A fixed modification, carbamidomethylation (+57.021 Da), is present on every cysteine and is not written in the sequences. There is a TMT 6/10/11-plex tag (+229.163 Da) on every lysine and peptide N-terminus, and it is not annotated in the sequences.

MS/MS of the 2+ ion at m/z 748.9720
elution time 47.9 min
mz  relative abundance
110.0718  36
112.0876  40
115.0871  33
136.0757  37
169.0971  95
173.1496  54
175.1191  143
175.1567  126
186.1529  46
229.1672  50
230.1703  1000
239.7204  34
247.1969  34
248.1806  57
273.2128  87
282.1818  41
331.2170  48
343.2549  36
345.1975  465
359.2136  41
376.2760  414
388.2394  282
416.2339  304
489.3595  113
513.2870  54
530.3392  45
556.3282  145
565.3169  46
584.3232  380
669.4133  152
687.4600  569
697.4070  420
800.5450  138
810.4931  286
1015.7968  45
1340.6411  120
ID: DAPAILPTIK
Match confidence: high
Modifications: only the fixed ones | Molecular formula: C64[13C]8H123N13[15N]2O18 | Matched intensity: 81% | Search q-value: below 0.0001 | Order not shown by the fragments: P7-T8
Fragment ions:
169.0971,internal AP
230.1703,whole tag
282.1818,internal PAI
345.1975,b1
376.2760,y1
388.2394,a2
416.2339,b2
489.3595,y2
513.2870,b3
556.3282,a4
584.3232,b4
669.4133,a5
687.4600,y4
697.4070,b5
800.5450,y5
810.4931,b6

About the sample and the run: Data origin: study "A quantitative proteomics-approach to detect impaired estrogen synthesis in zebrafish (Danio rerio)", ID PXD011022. The material is from Danio rerio. Experimental condition: material: testis; time: 21 days exposure. Proteolysis: trypsin. Run on Q Exactive.